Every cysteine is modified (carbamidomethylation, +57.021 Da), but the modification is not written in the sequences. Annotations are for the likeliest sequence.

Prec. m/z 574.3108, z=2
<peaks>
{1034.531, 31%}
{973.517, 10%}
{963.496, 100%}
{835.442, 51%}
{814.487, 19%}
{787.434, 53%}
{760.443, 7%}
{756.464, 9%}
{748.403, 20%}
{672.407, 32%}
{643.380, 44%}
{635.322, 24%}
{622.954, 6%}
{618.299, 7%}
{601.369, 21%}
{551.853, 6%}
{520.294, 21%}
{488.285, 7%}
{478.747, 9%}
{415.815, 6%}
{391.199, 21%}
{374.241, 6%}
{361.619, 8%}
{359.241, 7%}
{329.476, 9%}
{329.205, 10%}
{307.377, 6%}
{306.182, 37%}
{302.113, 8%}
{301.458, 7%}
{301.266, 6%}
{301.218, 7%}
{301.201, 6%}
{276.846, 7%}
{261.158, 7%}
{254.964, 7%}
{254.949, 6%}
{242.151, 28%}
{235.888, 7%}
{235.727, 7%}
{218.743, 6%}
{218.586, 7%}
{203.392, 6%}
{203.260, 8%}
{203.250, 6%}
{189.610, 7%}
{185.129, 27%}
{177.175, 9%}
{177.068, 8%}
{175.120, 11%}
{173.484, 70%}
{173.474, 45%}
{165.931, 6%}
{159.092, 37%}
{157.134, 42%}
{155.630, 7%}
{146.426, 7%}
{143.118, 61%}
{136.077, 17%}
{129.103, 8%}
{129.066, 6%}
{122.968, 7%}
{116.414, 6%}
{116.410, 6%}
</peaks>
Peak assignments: 175.120 y1+ +R; 520.294 y4+ +TLM; 635.322 y5+ +D; 748.403 y6+ +L; 835.442 y7+ +S; 963.496 y9+ +GA; 1034.531 y10+ +A; 185.129 b2+ +LA; 242.151 b3+ +G; 973.517 b10+; 618.299 y5-NH3+; 157.134 a2+
Proposed peptide: LAGASLDTLMR
Confidence: near certain, 99%
Theoretical neutral mass: 1146.6067 Da
Precursor mass error: +0.3 ppm
Intensity explained: 33%
Cleavages seen: 8 of 10
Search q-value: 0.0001
Measured neutral mass: 1146.607 Da
Order taken from the database: T8-M10
Likely co-fragmented peptide: SSWDALEAIR, charge 2, m/z 574.29; its peaks: 359.241 y3+; 488.285 y4+; 601.369 y5+; 672.407 y6+; 787.434 y7+

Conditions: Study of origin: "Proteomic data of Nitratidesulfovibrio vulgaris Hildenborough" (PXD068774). Source organism: Nitratidesulfovibrio vulgaris str. Hildenborough. The protease here was trypsin. Setup: Orbitrap Fusion, HCD.